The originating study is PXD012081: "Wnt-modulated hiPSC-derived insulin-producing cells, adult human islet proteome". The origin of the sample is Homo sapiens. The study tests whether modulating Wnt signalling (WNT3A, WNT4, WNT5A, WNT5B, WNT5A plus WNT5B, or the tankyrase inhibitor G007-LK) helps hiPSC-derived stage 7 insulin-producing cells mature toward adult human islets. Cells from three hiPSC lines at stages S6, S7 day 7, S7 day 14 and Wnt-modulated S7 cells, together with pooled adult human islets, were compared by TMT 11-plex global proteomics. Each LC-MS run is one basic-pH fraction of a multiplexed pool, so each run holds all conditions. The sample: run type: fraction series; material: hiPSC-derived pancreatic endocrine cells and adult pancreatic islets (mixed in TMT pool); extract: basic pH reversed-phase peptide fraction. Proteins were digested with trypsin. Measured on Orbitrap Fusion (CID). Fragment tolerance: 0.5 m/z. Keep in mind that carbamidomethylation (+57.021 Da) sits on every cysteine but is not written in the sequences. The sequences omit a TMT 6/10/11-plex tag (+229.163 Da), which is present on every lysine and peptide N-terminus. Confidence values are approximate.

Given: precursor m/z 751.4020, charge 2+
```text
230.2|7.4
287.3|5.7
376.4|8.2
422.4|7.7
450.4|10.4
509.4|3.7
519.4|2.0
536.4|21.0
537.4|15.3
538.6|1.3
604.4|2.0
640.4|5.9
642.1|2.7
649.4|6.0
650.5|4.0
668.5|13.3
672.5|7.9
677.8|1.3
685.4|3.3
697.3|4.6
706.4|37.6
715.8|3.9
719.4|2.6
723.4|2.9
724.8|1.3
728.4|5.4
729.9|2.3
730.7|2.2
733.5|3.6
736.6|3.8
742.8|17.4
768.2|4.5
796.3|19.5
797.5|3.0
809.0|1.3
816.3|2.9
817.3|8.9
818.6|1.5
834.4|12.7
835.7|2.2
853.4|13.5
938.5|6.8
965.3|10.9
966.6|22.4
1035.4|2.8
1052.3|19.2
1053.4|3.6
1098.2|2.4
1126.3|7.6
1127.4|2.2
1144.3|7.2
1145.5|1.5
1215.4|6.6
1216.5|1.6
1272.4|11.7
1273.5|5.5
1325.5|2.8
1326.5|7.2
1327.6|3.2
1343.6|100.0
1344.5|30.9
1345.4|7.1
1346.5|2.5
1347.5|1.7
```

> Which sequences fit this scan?
GYSMQGLCK
ID confidence: confident, 99%

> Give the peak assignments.
- 287.3: b(1)
- 376.4: y(1)
- 422.4: a(2)
- 450.4: b(2)
- 509.4: a(3)
- 536.4: y(2)
- 640.4: a(4)
- 649.4: y(3)
- 668.5: b(4)
- 706.4: y(4)
- 796.3: b(5)
- 817.3: y(5)-17
- 834.4: y(5)
- 853.4: b(6)
- 938.5: a(7)
- 965.3: y(6)
- 966.6: b(7)
- 1052.3: y(7)
- 1053.4: y(7) isotope